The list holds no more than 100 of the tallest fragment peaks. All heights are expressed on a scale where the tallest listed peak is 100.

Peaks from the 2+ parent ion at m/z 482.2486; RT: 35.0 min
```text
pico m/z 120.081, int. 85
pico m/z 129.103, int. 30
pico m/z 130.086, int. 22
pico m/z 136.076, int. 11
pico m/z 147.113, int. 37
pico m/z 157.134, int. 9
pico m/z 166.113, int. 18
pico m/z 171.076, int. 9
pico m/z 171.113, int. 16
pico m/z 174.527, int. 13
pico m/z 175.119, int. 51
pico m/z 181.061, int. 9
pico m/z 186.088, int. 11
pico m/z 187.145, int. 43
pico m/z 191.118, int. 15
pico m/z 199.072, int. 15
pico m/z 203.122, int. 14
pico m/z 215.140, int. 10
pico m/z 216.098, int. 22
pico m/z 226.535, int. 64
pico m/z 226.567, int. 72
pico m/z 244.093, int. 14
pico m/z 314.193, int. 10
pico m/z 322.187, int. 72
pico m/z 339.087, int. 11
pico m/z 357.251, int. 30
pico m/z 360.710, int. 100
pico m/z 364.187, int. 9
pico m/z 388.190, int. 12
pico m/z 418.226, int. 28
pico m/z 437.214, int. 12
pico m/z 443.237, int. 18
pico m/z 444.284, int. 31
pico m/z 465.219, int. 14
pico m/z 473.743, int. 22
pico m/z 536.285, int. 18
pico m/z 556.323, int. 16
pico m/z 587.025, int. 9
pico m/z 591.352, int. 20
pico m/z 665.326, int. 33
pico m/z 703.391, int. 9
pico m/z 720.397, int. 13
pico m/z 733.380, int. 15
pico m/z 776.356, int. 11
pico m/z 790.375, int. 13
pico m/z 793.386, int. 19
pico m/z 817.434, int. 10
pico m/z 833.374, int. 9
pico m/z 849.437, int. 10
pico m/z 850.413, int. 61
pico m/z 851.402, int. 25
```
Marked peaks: 175.119 [y1 +R], 322.187 [y2 +F], 437.214 [y3 +D], 536.285 [y4 +V], 665.326 [y5 +E], 793.386 [y6 +Q], 850.413 [y7 +G], 171.113 [b2 +LG], 776.356 [y6-NH3], 388.190 [y6-H2O²⁺], 833.374 [y7-NH3], 120.081 [imm F]
Putative peptide: LGQEVDFR
Reliability: near certain, 99%
Next best: none close
Mods: none
Molecular formula: C42H66N12O14
Calculated mass: 962.4821 Da
Error: +0.5 ppm
Intensity explained: 32%
Protein match: PARP-type domain-containing protein (FOMPIDRAFT_1038644, S8DV25)
Order taken from the database: none

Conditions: Taxon: Fomitopsis pinicola. Digest: trypsin. Spectrometer: Orbitrap Exploris 480.